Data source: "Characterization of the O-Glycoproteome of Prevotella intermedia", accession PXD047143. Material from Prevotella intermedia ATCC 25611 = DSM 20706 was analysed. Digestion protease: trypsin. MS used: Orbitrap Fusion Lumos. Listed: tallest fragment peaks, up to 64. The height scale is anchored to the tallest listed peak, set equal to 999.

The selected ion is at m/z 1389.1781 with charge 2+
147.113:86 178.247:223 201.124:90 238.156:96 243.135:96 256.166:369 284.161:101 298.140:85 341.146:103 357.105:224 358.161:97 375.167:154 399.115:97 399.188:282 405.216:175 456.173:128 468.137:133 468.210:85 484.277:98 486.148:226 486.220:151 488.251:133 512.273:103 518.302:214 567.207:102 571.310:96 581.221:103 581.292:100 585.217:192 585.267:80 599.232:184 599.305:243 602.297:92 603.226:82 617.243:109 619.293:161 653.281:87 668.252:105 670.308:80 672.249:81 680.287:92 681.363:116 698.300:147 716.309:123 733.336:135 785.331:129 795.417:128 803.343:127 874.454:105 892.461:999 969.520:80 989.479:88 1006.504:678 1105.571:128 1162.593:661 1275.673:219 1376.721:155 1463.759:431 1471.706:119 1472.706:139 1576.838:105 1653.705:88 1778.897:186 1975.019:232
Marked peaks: none
Peptide: no peptide assigned
Observed mass: 2776.342 Da